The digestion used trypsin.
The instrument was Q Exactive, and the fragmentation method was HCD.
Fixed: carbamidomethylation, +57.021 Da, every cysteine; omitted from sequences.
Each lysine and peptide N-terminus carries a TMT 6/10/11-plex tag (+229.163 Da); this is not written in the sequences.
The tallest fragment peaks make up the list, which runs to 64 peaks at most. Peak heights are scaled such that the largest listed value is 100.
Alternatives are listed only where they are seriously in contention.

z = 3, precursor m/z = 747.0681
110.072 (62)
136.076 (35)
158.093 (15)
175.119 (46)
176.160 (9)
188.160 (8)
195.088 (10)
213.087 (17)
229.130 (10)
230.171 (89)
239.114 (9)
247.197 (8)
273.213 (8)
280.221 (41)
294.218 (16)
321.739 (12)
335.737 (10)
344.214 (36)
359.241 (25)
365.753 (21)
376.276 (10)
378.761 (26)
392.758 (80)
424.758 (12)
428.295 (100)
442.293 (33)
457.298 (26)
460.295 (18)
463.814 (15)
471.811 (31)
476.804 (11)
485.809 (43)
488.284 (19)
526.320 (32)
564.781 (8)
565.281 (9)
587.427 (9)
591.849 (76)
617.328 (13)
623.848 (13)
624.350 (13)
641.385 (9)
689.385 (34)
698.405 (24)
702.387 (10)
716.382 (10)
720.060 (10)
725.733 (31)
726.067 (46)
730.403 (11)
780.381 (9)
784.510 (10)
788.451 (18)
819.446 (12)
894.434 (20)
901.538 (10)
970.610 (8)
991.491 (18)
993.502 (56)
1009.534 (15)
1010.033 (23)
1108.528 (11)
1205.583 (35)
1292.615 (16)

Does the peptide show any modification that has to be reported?
Yes, this peptide has oxidation on M2.

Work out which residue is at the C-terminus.
Arginine, R.

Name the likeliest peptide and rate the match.
- KM[Oxidation]NVSPDVNYEELAR (secure, 99%)

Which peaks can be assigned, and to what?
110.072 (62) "?"
136.076 (35) "imm(Y)"
158.093 (15) "y1-NH3"
175.119 (46) "y1"
176.160 (9) "?"
188.160 (8) "?"
195.088 (10) "?"
213.087 (17) "?"
229.130 (10) "y2-NH3"
230.171 (89) "whole tag"
239.114 (9) "?"
247.197 (8) "?"
273.213 (8) "?"
280.221 (41) "?"
294.218 (16) "b1++"
321.739 (12) "?"
335.737 (10) "?"
344.214 (36) "?"
359.241 (25) "y3"
365.753 (21) "?"
376.276 (10) "?"
378.761 (26) "?"
392.758 (80) "?"
424.758 (12) "b3++"
428.295 (100) "?"
442.293 (33) "?"
457.298 (26) "?"
460.295 (18) "?"
463.814 (15) "?"
471.811 (31) "?"
476.804 (11) "?"
485.809 (43) "?"
488.284 (19) "y4"
526.320 (32) "?"
564.781 (8) "?"
565.281 (9) "?"
587.427 (9) "b1"
591.849 (76) "?"
617.328 (13) "y5"
623.848 (13) "b7++"
624.350 (13) "b7++ isotope"
641.385 (9) "?"
689.385 (34) "?"
698.405 (24) "?"
702.387 (10) "?"
716.382 (10) "?"
720.060 (10) "?"
725.733 (31) "prec-CH4SO+++"
726.067 (46) "prec-CH4SO+++ isotope"
730.403 (11) "b9++"
780.381 (9) "?"
784.510 (10) "b3-CH4SO"
788.451 (18) "?"
819.446 (12) "?"
894.434 (20) "y7"
901.538 (10) "?"
970.610 (8) "b5-CH4SO"
991.491 (18) "?"
993.502 (56) "y8"
1009.534 (15) "?"
1010.033 (23) "?"
1108.528 (11) "y9"
1205.583 (35) "y10"
1292.615 (16) "y11"

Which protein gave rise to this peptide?
26S proteasome regulatory subunit 6A (Psmc3, O88685), residues 375 to 389.

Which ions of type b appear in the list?
b1, b3, b7 and b9.